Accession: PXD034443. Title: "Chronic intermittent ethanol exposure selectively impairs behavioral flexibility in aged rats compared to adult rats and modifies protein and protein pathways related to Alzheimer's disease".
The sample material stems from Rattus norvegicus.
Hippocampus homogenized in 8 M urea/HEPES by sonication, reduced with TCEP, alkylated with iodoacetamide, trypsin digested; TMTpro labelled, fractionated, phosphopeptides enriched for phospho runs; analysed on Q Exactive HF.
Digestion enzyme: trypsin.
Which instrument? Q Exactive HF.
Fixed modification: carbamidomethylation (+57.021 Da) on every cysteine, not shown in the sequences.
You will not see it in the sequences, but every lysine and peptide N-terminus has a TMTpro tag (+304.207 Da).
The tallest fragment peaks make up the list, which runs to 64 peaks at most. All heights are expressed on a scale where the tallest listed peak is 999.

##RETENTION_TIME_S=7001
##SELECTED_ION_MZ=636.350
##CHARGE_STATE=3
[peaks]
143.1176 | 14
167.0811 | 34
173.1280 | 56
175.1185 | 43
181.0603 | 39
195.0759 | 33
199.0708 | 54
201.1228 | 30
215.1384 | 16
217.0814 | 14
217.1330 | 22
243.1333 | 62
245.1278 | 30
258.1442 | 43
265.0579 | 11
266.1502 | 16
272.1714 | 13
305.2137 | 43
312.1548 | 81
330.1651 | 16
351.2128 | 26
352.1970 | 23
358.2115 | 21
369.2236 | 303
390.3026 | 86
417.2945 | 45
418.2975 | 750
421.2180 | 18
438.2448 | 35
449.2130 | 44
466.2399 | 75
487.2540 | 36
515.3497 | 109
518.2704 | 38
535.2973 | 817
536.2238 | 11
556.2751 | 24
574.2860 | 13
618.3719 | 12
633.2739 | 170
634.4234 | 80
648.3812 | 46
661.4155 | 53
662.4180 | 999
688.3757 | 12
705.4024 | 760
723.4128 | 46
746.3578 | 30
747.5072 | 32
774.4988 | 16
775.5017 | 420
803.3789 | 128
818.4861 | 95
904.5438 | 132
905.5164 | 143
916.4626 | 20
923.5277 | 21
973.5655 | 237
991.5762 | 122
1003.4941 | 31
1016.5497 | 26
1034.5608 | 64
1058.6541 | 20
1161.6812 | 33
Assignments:
m/z 173.13: int(SL-CO)
m/z 175.12: y1
m/z 199.07: int(ES-H2O)
m/z 201.12: int(SL)
m/z 215.14: int(LE-CO)
m/z 217.08: int(ES)
m/z 217.13: int(PF-CO)
m/z 243.13: int(LE)
m/z 245.13: int(PF)
m/z 258.14: int(SLG)
m/z 265.06: int(PS(ph))
m/z 272.17: y2
m/z 305.21: whole tag
m/z 312.15: int(LES-H2O)
m/z 330.17: int(LES)
m/z 351.21: y3-H2O
m/z 352.20: y3-NH3
m/z 358.21: int(PFL)
m/z 369.22: y3
m/z 390.30: a1
m/z 418.30: b1
m/z 438.24: y4-H3PO4
m/z 487.25: int(PFLE)
m/z 515.35: b2
m/z 535.30: y5-H3PO4
m/z 536.22: y4
m/z 574.29: int(PFLES)
m/z 633.27: y5
m/z 634.42: a3
m/z 648.38: y6-H3PO4
m/z 662.42: b3
m/z 705.40: y7-H3PO4
m/z 746.36: y6
m/z 747.51: a4
m/z 775.50: b4
m/z 803.38: y7
m/z 818.49: y8-H3PO4
m/z 904.54: b5
m/z 905.52: y9-H3PO4
m/z 916.46: y8
m/z 973.57: b6-H2O
m/z 991.58: b6
m/z 1003.49: y9
m/z 1034.56: y10-H3PO4
m/z 1161.68: b8
Best hit: IPFLESLGLPS(ph)PPR
Conf.: high
Modified residues: phosphorylation on S11
Molecular formula: C80[13C]7H141N18[15N]2O25P
Share of listed intensity explained: 91%
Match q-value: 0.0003
Precursor neutral mass: 1906.028 Da